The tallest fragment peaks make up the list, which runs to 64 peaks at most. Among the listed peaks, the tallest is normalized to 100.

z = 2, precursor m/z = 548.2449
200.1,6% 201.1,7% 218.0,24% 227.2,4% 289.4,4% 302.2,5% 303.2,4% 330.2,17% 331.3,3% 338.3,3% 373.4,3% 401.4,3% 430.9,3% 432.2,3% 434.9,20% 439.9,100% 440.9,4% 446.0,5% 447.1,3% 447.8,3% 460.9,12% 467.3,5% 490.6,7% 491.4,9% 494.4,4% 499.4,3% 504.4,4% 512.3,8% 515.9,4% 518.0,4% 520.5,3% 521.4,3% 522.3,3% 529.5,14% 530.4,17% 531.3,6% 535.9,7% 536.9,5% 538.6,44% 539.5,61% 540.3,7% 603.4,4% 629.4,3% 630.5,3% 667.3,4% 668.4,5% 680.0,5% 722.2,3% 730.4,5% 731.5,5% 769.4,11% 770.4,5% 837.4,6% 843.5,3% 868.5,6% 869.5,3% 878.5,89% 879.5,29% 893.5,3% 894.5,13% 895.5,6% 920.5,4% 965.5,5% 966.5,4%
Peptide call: GC(+57.02)PNSLEYR (leaning, 75%); else other (doubtful, 25%)
Neutral mass: 1094.475 Da
Marked peaks:
* 200.1 = b2-H2O
* 218.0 = b2
* 338.3 = y2
* 439.9 = y7²⁺
* 467.3 = y3
* 539.5 = parent-H2O²⁺
* 629.4 = b6
* 667.3 = y5
* 878.5 = y7
* 879.5 = y7+i

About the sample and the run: Organism(s): Magallana gigas. Sample details: material: gill mitochondria; extract: phosphoprotein-enriched mitochondrial proteins. Enzyme used for proteolysis: trypsin. Fragment masses are of low resolution, good to about 0.5 m/z.